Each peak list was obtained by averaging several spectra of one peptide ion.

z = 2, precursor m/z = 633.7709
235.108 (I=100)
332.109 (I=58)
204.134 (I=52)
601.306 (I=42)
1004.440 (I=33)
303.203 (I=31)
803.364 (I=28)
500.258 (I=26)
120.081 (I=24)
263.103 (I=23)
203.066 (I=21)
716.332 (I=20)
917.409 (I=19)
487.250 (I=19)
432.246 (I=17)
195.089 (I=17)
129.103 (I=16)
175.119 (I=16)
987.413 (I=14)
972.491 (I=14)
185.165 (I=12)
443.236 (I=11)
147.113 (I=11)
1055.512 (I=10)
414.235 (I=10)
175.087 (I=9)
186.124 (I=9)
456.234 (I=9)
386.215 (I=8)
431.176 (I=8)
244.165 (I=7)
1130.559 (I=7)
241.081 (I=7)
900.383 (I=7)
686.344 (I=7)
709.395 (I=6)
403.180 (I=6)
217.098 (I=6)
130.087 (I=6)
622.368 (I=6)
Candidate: DFSNSDTGGPNR, probability 0.99
PTMs: none; Molecular formula: C50H75N17O22; Cleavages seen: 9 of 11; Order taken from the database: D1-F2, P10-N11
Fragment matches: 235.108 = a2 | 601.306 = y6 | 1004.440 = y10 | 803.364 = y8 | 500.258 = y5 | 120.081 = immonium F | 263.103 = b2 | 203.066 = int. SD | 716.332 = y7 | 917.409 = y9 | 175.119 = y1 | 987.413 = y10-NH3 | 443.236 = y4 | 386.215 = y3 | 900.383 = y9-NH3

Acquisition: The specimen is from Escherichia coli. The peptide ions were fragmented by HCD.